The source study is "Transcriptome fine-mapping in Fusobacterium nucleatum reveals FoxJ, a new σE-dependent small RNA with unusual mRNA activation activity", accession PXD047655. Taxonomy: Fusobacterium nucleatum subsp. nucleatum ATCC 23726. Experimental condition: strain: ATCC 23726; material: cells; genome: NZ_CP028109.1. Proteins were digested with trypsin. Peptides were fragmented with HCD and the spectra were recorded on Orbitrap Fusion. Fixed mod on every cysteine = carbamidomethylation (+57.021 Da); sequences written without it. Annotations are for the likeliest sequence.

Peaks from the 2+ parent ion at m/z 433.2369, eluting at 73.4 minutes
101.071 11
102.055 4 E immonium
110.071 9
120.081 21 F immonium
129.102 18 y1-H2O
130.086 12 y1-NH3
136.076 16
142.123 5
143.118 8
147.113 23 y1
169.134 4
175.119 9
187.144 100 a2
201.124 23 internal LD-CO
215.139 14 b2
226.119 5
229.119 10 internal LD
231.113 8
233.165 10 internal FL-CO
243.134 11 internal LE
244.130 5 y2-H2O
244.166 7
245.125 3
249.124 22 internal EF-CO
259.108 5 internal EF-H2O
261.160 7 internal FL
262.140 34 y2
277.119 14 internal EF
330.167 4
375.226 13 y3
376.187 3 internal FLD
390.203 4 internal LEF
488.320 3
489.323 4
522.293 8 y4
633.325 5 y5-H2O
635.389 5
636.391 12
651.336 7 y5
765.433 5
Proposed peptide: TLEFLDK
Certainty: 99%
Mods: none; Molecular formula: C40H64N8O13; Backbone bonds with an ion: 5 of 6; Taxon: Fusobacterium nucleatum; Measured neutral mass: 864.459 Da